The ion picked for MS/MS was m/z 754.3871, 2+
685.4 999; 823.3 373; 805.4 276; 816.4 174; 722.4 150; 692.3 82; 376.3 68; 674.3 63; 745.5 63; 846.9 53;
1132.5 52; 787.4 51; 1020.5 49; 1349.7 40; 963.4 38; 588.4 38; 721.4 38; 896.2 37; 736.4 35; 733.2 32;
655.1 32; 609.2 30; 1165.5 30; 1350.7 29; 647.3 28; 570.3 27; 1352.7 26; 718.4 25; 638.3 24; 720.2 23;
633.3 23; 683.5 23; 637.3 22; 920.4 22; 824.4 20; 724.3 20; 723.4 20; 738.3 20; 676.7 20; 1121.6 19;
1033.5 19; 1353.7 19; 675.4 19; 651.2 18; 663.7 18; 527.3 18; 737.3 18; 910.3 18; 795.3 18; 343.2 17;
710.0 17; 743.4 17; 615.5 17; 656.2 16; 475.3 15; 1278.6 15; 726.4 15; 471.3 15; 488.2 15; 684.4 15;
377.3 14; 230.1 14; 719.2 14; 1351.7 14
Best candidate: TLGDTGFMPPDK[+229.1629] (firm)
Modified residues: a TMT 6/10/11-plex tag on K12
Formula: C64[13C]4H107N14[15N]O21S
Theoretical neutral mass: 1506.7591 Da
Cleavages seen: 7 of 11
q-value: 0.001
Protein match: Serine/threonine-protein phosphatase PGAM5, mitochondrial (PGAM5, Q96HS1)
Organism: Homo sapiens
Annotation:
| m/z | ion |
|---|---|
| 376.3 | y1 |
| 377.3 | y1 M+1 |
| 570.3 | y3-H2O |
| 588.4 | y3 |
| 638.3 | y10-H2O^2 |
| 647.3 | y10^2 |
| 674.3 | b7-H2O |
| 675.4 | b7-H2O M+1 |
| 685.4 | y4 |
| 692.3 | b7 |
| 745.5 | p-H2O^2 |
| 805.4 | b8-H2O |
| 816.4 | y5 |
| 823.3 | b8 |
| 824.4 | b8 M+1 |
| 920.4 | b9 |
| 963.4 | y6 |
| 1020.5 | y7 |
| 1132.5 | b11 |

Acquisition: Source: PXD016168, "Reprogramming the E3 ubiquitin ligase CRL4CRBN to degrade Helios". Species of origin: Homo sapiens. Sample conditions: run type: fraction series; strain: Jurkat; material: cells; health: T-cell acute lymphoblastic leukemia cell line; time: 4 hours; tmt channels: vehicle (DMSO) x3, ALV1 1 µM, ALV2 1 µM; fraction: 5. Digested with trypsin. The mass spectrometer used was Orbitrap Fusion Lumos, with CID as the fragmentation method. Fragments were measured at unit resolution, so match them within 0.5 m/z.